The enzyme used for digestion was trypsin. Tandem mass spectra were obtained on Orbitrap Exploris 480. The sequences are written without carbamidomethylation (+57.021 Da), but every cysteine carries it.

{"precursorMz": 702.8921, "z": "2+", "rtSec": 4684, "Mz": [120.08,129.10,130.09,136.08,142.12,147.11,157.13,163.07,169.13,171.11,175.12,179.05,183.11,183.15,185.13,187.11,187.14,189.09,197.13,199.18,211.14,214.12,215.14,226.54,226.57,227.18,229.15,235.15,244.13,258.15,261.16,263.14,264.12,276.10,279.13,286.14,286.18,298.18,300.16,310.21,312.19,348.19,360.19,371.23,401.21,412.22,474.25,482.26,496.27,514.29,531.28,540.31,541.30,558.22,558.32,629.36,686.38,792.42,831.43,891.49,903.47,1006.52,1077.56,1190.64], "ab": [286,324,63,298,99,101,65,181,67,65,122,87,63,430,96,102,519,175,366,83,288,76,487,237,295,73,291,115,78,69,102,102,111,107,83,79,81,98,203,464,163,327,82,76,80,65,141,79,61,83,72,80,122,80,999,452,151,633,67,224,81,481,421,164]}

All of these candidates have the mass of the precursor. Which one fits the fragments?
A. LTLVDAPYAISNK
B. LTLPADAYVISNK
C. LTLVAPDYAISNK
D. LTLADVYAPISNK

Selected: D, LTLADVYAPISNK.

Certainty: 0.99
Fragment matches: 129.10 is y1-18; 130.09 is y1-17; 136.08 is immonium Y; 147.11 is y1; 157.13 is int LA-28; 183.15 is int PI-28; 185.13 is int LA; 187.14 is a2; 197.13 is b2-18; 211.14 is int PI; 215.14 is b2; 235.15 is int VY-28; 244.13 is y2-17; 261.16 is y2; 263.14 is int VY; 286.18 is int TLA; 298.18 is int PIS; 300.16 is int LAD; 310.21 is b3-18; 348.19 is y3; 401.21 is int TLAD; 412.22 is int PISN; 496.27 is b5-18; 514.29 is b5; 540.31 is y5-18; 541.30 is y5-17; 558.32 is y5; 629.36 is y6; 792.42 is y7; 891.49 is y8; 1006.52 is y9; 1077.56 is y10; 1190.64 is y11